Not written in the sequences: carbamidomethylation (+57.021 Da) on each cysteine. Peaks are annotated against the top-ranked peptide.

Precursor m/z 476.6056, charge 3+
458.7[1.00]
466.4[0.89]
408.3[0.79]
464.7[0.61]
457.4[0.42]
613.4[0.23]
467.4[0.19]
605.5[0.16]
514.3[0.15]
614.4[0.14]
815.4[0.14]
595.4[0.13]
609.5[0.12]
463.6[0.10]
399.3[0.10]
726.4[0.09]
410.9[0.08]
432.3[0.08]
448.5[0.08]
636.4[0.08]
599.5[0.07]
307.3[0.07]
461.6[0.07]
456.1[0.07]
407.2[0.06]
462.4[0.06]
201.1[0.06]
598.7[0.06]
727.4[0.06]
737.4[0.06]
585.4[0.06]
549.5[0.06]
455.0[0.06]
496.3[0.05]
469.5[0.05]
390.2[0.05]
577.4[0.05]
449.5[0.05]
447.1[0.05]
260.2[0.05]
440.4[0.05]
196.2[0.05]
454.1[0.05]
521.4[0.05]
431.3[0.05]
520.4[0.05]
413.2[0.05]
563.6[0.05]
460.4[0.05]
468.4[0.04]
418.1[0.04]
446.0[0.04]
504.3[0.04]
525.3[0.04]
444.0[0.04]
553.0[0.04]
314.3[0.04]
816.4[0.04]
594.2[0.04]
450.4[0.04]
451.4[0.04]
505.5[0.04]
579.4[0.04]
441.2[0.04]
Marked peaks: 815.4 [y7]; 408.3 [y7 2+]; 457.4 [y8 2+ +V]; 201.1 [b2 +VT]; 613.4 [b6]; 463.6 [b9 2+ +PSQ]; 605.5 [y11-H2O 2+]; 595.4 [b6-H2O]; 399.3 [b8 2+ or y7-H2O 2+]; 514.3 [b5 or y9 2+]; 816.4 [y7 isotope]
Leading candidate: VTTVLVPSQLQDK (prob. 0.90)
Elemental formula: C63H110N16O21 | Calculated monoisotopic mass: 1426.8031 Da | Precursor error: -5.7 ppm | Intensity explained: 30% | Bonds covered: 4 of 12 | Measured neutral mass: 1426.795 Da

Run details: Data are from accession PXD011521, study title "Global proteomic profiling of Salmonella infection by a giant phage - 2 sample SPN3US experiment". Enzyme used for proteolysis: trypsin. Run on LTQ Orbitrap Velos. Fragment m/z values are accurate only to about 0.5.